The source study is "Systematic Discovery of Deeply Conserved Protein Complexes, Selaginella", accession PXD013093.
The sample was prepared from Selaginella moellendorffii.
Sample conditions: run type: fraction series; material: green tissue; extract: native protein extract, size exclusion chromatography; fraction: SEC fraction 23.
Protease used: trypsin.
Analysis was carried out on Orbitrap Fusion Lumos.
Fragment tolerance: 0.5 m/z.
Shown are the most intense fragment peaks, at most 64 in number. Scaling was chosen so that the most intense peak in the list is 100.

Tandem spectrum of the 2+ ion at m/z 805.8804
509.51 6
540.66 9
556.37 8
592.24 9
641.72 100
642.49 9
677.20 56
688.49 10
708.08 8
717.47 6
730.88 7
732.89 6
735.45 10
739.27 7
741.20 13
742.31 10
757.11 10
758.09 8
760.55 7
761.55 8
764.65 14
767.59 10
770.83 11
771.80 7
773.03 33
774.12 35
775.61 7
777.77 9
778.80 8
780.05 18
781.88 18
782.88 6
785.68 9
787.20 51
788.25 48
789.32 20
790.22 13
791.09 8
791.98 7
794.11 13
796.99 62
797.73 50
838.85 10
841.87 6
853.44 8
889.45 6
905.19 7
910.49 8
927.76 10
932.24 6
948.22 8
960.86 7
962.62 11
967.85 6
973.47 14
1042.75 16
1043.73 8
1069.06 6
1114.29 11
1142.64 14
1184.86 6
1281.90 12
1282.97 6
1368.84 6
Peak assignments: 641.72 [y12^2+]; 796.99 [parent-H2O^2+]; 677.20 [y13^2+]; 1042.75 [y9]; 1142.64 [b11]; 1281.90 [y12]; 927.76 [y8]; 540.66 [y5]; 1043.73 [y9 isotope]; 1184.86 [y11]; 1282.97 [y12 isotope]
Possible identities:
1) EEAPAADEEEAPKPK, confident
PTMs: none
Intensity explained: 31%
Bonds covered: 7 of 14
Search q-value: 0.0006
Neutral mass: 1609.746 Da
Order not shown by the fragments: P12-K15